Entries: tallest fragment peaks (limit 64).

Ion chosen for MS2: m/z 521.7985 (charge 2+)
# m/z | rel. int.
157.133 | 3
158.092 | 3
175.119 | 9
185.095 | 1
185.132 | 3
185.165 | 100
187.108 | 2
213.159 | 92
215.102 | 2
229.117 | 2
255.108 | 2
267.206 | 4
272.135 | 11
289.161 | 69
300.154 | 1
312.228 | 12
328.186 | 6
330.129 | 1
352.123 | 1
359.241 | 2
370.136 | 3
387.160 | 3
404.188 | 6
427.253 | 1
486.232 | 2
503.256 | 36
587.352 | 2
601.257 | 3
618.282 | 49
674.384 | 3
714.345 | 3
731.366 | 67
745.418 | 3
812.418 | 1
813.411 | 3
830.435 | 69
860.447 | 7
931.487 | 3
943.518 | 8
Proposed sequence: VLVLDVDNR
Chance of being right: 99%
Formula: C45H79N13O15
Monoisotopic mass: 1041.5819 Da
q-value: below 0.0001
Protein: Polyribonucleotide nucleotidyltransferase (pnp, Q9HV59)
Location: 675-683
Protein's organism: Pseudomonas aeruginosa
Measured neutral mass: 1041.582 Da
Order not shown by the fragments: none
Interpreted peaks:
m/z 158.092: y1-NH3
m/z 175.119: y1
m/z 185.165: a2
m/z 187.108: int(DV-CO)
m/z 213.159: b2
m/z 215.102: int(DV)
m/z 229.117: int(LD)
m/z 272.135: y2-NH3
m/z 289.161: y2
m/z 312.228: b3
m/z 328.186: int(VLD)
m/z 330.129: int(DVD)
m/z 387.160: y3-NH3
m/z 404.188: y3
m/z 427.253: int(VLDV)
m/z 486.232: y4-NH3
m/z 503.256: y4
m/z 601.257: y5-NH3
m/z 618.282: y5
m/z 714.345: y6-NH3
m/z 731.366: y6
m/z 812.418: y7-H2O
m/z 813.411: y7-NH3
m/z 830.435: y7
m/z 943.518: y8
Probably co-isolated: LADASLDALR/2 at m/z 522.79, with b3 300.154, y3 359.241, y5 587.352, y6 674.384, y7 745.418, y8 860.447, y9 931.487

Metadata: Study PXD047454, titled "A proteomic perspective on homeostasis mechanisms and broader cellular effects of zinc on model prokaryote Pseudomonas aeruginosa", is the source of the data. In terms of species, the sample is from Pseudomonas aeruginosa PAO1. Recorded for this sample: material: cells; medium: M9 minimal medium; time: 16 h (mid-log phase). The peptides come from proteins digested with trypsin. Instrument for these spectra: Q Exactive.